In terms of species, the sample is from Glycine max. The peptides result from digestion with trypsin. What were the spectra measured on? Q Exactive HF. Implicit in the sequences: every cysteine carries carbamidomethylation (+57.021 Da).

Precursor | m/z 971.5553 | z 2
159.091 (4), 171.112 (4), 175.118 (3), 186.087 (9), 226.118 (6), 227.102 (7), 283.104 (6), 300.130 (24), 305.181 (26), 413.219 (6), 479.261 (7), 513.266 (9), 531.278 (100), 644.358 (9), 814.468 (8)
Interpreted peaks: y_3 +TGK 305.181, y_5 +PE 531.278, y_6 +I 644.358, y_8 +GL 814.468, b_2 +AN 186.087, b_3 +N 300.130, b_4 +L 413.219, y_5-18 513.266, b_3-17 283.104, LG internal 171.112, PE internal 227.102
Ranked matches:
- ANNLLFVSGVLGLIPETGK (strong)
Modified residues: none | Elemental formula: C89H148N22O26 | Calculated mass: 1941.0935 Da | Intensity explained: 91% | Cleavages seen: 7 of 18 | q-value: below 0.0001 | Observed mass: 1941.096 Da | Residues whose order the peaks leave open: A1-N2, L5-L11, G12-L13, P15-E16, T17-K19